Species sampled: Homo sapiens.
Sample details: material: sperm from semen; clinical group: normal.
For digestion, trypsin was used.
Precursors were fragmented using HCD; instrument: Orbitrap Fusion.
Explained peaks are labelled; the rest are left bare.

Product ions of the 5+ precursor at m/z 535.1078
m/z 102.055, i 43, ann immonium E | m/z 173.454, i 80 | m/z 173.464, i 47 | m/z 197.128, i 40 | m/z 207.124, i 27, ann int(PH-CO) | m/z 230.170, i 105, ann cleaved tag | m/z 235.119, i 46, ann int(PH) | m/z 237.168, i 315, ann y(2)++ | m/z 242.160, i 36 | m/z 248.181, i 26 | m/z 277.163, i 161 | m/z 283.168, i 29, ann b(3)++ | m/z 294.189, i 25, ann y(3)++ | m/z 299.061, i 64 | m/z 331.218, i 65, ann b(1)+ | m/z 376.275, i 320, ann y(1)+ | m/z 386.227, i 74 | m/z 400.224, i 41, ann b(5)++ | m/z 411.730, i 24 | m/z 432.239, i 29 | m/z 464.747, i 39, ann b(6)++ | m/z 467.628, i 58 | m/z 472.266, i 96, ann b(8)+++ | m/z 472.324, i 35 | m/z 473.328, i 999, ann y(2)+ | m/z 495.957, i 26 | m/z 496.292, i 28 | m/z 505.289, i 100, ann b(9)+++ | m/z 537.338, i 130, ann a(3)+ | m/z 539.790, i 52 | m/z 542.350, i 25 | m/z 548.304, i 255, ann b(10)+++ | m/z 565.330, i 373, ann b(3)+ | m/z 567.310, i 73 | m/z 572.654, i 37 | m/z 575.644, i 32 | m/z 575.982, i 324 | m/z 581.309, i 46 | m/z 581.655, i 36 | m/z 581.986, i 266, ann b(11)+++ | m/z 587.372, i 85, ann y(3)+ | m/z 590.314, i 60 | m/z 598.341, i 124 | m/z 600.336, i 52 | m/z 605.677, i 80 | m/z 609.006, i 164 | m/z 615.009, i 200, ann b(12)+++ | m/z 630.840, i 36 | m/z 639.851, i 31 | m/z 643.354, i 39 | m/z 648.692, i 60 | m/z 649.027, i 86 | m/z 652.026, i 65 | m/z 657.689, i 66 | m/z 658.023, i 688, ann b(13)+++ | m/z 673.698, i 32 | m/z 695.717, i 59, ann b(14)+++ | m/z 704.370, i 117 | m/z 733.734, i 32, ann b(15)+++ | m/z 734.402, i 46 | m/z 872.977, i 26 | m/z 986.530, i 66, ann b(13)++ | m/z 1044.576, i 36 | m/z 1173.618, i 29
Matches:
* [TMT6plex]-TPHPHEEK[TMT6plex]VETVEINPK[TMT6plex] | 0.99
Formula: C111[13C]12H198N27[15N]3O35
Monoisotopic mass: 2670.4950 Da
Precursor error: +2.9 ppm
Explained intensity: 64%
Bond coverage: 13 of 16
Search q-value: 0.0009
Source protein: POC1 centriolar protein homolog B (POC1B, Q8TC44)
Species: Homo sapiens
Precursor neutral mass: 2670.503 Da